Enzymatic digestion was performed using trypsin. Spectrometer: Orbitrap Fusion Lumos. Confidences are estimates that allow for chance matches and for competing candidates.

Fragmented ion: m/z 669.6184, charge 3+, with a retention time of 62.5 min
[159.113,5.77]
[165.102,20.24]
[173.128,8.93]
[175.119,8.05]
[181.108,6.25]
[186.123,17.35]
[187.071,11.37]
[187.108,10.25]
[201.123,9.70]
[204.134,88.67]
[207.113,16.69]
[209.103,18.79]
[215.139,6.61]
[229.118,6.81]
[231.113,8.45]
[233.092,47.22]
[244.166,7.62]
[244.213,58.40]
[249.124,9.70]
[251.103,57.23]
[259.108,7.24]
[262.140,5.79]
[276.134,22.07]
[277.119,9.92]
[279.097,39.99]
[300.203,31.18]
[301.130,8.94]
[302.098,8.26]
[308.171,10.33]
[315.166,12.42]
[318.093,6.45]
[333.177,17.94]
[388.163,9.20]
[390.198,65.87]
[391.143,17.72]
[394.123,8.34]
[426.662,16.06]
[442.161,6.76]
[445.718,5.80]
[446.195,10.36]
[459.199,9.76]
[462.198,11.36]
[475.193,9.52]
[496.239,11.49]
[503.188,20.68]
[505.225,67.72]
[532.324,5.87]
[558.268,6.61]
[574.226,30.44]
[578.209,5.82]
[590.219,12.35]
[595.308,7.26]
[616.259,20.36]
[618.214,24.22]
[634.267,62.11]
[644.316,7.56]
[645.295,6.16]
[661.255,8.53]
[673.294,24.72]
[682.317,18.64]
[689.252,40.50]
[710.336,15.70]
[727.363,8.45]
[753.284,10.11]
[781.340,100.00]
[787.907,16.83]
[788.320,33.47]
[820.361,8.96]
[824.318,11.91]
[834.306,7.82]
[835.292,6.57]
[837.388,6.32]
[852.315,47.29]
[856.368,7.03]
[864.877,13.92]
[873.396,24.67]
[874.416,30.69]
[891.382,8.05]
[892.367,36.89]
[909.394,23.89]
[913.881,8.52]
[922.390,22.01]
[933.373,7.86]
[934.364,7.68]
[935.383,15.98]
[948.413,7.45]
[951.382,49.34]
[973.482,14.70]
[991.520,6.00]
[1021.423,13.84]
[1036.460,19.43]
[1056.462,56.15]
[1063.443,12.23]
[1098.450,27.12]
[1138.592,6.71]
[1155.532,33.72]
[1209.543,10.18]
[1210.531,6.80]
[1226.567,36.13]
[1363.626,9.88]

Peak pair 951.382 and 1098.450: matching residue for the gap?
A difference of 147.068 is observed; it matches phenylalanine (F), residue mass 147.068.

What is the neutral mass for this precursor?
2005.833 Da, found by subtracting 1.00728 from the m/z and multiplying the difference by 3.

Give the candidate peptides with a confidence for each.
YDDSYHAVFQFEDGEGK
Conf.: secure

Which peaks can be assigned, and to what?
181.108 internal HA-28 | 187.071 internal GE | 187.108 y2-17 | 204.134 y2 | 209.103 internal HA | 249.124 internal FE-28 | 251.103 a2 | 259.108 internal FE-18 | 276.134 internal FQ | 277.119 internal FE | 279.097 b2 | 301.130 internal YH | 302.098 internal EDG | 308.171 internal HAV | 315.166 y3-18 | 318.093 internal DDS | 333.177 y3 | 388.163 internal SYH | 390.198 y4 | 391.143 b6^2 | 394.123 b3 | 426.662 b7^2 | 446.195 y8-18^2 | 459.199 internal SYHA | 503.188 internal DSYH | 505.225 y5 | 616.259 y6-18 | 634.267 y6 | 682.317 y12^2 | 781.340 y7 | 824.318 a7 | 834.306 b7-18 | 852.315 b7 | 856.368 y15-17^2 | 864.877 y15^2 | 891.382 y8-18 | 892.367 y8-17 | 909.394 y8 | 913.881 y16-17^2 | 922.390 y16^2 | 933.373 b8-18 | 951.382 b8 | 1056.462 y9 | 1098.450 b9 | 1155.532 y10 | 1209.543 y11-17 | 1226.567 y11 | 1363.626 y12
Apparently also in the isolation window: KGEETVTEVYYDVYADK [z=3] - 186.123 b2 | 262.140 y2 | 496.239 y4 | 595.308 y5 | 710.336 y6 | 873.396 y7 | 874.416 b8 | 973.482 b9 | 1036.460 y8